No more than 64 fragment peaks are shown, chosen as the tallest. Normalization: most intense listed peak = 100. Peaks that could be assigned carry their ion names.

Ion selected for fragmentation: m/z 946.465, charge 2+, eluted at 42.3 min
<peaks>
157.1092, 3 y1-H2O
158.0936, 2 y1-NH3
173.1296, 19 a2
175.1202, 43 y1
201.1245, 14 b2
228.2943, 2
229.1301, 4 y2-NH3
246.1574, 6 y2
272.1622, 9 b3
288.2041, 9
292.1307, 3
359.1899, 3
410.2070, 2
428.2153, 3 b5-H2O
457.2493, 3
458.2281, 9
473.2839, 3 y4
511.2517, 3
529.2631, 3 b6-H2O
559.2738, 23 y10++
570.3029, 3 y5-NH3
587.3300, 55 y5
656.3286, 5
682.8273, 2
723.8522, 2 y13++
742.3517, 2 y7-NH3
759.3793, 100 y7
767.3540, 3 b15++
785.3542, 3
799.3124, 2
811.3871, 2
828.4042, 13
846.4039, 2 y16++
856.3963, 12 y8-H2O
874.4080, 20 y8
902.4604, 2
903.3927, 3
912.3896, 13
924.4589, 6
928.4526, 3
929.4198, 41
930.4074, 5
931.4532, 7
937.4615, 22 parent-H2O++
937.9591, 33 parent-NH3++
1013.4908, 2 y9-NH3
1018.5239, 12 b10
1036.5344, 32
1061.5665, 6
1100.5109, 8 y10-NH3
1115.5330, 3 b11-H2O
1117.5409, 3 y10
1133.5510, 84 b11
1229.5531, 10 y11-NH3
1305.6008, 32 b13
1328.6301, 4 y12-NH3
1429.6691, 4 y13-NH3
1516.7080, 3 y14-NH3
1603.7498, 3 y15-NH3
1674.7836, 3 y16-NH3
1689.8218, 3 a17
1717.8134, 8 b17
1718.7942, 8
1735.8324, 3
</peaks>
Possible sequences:
1) SIASSTVESRN(deam)GDNNIAR, probability 0.99
Modified residues: deamidation on N11; Formula: C74H126N26O32; Calculated monoisotopic mass: 1890.9031 Da; Bonds covered: 11 of 17; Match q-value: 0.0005; Measured neutral mass: 1890.915 Da; Order not fixed by the main ion series: S1-I2, T6-E8, S9-R10, G12-D13

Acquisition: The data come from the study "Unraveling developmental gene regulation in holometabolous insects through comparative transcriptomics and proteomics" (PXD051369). Species of origin: Bombyx mori. Conditions of this sample: material: whole animal; time: egg, freshly laid (white); stage: egg. For digestion, trypsin was used. Acquired on Orbitrap Exploris 480 with HCD.